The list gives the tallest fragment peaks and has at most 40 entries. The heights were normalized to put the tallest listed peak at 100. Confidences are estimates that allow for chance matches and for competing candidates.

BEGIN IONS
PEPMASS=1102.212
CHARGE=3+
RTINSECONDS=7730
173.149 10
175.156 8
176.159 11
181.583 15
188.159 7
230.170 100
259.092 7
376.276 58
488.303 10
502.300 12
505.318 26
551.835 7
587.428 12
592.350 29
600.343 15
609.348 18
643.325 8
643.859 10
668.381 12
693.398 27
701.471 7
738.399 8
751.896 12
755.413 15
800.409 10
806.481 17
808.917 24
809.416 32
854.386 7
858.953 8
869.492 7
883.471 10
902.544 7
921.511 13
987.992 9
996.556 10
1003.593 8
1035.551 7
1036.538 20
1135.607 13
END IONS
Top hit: (tmt)-K(tmt)NSNTVDS(ph)SENVEEVVDNLTSEK(tmt) (moderate, 80%) or (tmt)-K(tmt)NSNTVDSS(ph)ENVEEVVDNLTSEK(tmt) (very weak, 5%)
The site of the modification is ambiguous.
Taxon: Plasmodium falciparum; Measured neutral mass: 3303.614 Da
Annotated peaks for the leading candidate:
376.276 → y_1
505.318 → y_2
592.350 → y_3
693.398 → y_4
806.481 → y_5
1035.551 → y_7
587.428 → b_1
701.471 → b_2
902.544 → b_4
1003.593 → b_5
502.300 → b_5 2+
551.835 → b_6 2+
609.348 → b_7 2+
600.343 → b_7-H2O 2+
643.859 → b_8-H3PO4 2+
751.896 → b_10-H3PO4 2+
808.917 → b_11-H3PO4 2+
259.092 → EE internal
230.170 → cleaved tag
809.416 → b_11-H3PO4 2+ M+1

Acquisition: The sample was obtained from Plasmodium falciparum 3D7. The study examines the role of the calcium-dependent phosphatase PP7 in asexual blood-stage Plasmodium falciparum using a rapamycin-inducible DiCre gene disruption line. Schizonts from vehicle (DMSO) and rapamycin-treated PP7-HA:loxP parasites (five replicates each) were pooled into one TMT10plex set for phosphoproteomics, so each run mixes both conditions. The sample: strain: 3D7 DiCre PP7-HA:loxP; material: schizonts (saponin-lysed parasite pellet); medium: RPMI 1640 with Albumax II in human erythrocytes; extract: SMOAC phosphopeptide enrichment, basic reversed-phase fractionation; tmt channels: vehicle (DMSO) vs rapamycin-induced PP7 disruption, 5 each; fraction: fraction 4. Enzyme: trypsin. Which instrument and fragmentation? Orbitrap Eclipse and HCD.